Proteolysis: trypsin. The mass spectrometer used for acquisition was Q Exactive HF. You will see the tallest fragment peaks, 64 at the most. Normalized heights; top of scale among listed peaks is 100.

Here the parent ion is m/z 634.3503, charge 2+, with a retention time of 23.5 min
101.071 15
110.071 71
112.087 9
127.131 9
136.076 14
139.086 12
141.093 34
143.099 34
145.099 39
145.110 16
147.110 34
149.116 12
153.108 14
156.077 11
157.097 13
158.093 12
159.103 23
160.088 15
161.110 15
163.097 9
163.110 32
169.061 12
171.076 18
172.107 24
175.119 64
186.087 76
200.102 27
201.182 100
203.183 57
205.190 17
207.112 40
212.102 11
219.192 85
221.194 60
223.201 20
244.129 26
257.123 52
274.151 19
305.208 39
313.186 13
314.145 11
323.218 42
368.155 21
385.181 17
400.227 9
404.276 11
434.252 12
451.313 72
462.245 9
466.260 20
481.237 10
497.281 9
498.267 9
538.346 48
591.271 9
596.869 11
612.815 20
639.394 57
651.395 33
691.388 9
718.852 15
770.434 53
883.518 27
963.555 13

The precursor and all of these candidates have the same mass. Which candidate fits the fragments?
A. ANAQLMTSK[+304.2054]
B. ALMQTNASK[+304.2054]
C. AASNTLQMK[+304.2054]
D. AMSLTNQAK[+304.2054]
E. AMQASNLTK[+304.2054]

A, namely ANAQLMTSK[+304.2054].

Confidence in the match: 0.99
Peak assignments: {"451.313": "y1", "538.346": "y2", "639.394": "y3", "770.434": "y4", "883.518": "y5", "186.087": "b2", "257.123": "b3", "385.181": "b4", "498.267": "b5", "169.061": "b2-NH3", "368.155": "b4-NH3", "481.237": "b5-NH3", "158.093": "a2", "313.186": "int AQL", "314.145": "int NAQ", "101.071": "imm. Q", "305.208": "whole tag"}